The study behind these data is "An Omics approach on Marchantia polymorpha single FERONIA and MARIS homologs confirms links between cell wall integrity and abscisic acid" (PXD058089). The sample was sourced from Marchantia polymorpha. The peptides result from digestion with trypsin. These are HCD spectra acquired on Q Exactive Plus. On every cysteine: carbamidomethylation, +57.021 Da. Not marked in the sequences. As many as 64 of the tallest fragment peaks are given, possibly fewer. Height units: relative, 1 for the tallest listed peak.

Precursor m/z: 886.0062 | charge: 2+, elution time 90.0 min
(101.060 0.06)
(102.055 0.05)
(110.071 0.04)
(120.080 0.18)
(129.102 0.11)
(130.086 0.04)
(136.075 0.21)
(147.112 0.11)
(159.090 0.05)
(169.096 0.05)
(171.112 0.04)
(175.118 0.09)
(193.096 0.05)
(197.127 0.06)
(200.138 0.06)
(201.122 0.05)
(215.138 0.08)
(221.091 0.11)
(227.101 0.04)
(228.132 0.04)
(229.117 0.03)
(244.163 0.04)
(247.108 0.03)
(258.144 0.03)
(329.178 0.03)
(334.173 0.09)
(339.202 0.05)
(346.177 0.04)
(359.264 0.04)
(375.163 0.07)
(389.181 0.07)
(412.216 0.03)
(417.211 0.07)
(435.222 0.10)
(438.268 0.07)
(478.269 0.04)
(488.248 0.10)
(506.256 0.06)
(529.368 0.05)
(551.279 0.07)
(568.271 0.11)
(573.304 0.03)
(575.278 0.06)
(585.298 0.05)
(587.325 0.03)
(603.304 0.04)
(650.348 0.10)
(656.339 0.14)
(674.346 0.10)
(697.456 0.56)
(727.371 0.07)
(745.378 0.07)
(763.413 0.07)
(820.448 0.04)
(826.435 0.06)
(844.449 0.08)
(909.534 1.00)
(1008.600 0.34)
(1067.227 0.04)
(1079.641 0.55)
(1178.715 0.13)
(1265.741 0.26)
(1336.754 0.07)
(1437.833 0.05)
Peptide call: GYLTASVAVPDPAGLVLK
Probability: 0.99
Competing matches: none
Modified residues: none; Molecular formula: C82H135N19O24; Monoisotopic mass: 1769.9927 Da; Intensity explained: 72%; Cleavages seen: 12 of 17; Neutral mass: 1769.998 Da
Fragment annotation:
129.102  y1-18
130.086  y1-17
136.075  Imm-Y
147.112  y1
169.096  internal PA
171.112  internal VA
193.096  a2
197.127  internal VP
215.138  internal LT
221.091  b2
258.144  internal ASV
329.178  internal ASVA
334.173  b3
339.202  internal PAGL
359.264  y3
417.211  b4-18
435.222  b4
438.268  internal PAGLV
488.248  b5-18
506.256  b5
529.368  y5
551.279  internal PDPAGL
575.278  b6-18
674.346  b7-18
697.456  y7
745.378  b8-18
844.449  b9-18
909.534  y9
1008.600  y10
1079.641  y11
1178.715  y12
1265.741  y13
1437.833  y15